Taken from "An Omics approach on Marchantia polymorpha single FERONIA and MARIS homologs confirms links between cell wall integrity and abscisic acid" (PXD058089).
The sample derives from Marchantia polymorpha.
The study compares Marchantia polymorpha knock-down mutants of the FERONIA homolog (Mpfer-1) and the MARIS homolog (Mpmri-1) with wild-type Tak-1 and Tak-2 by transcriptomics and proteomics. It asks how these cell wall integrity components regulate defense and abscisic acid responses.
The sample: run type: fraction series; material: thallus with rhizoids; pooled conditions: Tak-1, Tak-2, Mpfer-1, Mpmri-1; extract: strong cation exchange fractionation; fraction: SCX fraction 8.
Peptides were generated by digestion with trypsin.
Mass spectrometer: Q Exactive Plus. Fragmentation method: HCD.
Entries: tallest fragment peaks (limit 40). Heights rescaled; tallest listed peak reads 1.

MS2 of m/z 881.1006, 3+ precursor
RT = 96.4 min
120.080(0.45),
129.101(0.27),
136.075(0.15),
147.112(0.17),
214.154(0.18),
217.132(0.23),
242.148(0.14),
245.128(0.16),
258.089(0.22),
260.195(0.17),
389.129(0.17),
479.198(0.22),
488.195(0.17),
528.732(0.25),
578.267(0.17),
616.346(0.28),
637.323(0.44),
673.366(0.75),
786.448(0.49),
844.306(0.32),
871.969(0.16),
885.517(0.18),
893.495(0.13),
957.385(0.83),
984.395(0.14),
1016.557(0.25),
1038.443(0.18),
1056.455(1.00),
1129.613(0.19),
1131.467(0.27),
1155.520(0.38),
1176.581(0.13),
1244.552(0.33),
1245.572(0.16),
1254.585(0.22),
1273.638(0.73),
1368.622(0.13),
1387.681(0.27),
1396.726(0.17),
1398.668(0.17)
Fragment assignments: y_1 +K (147.112) | y_5 (616.346) | y_6 +G (673.366) | y_7 +L (786.448) | y_8 +V (885.517) | y_9 +M (1016.557) | y_10 +C[Carbamidomethyl] (1176.581) | y_11 +P (1273.638) | y_11 2+ (637.323) | y_12 +N (1387.681) | b_7 (844.306) | b_8 +L (957.385) | b_8 2+ (479.198) | b_9 +V (1056.455) | b_9 2+ (528.732) | b_10 +V (1155.520) | b_10 2+ (578.267) | b_11 +V (1254.585) | b_12 +N (1368.622) | y_1-H2O (129.101) | b_9-H2O (1038.443) | int LQ-CO (214.154) | int LQ (242.148) | int ML (245.128) | int PC[Carbamidomethyl] (258.089) | int PC[Carbamidomethyl]M (389.129) | int PC[Carbamidomethyl]MV (488.195) | Imm-F (120.080)
Best candidate: EHAEDFDLVVVNPC[Carbamidomethyl]MVLGPMLQK
Probability correct: 98%
Modifications: carbamidomethylation on C14 | Formula: C116H185N29O35S3 | Theoretical neutral mass: 2640.2750 Da | Mass error: +1.9 ppm | Intensity explained: 80% | Bond coverage: 13 of 22 | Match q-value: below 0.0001 | Neutral mass: 2640.280 Da | Order not shown by the fragments: E1-D7, P19-Q22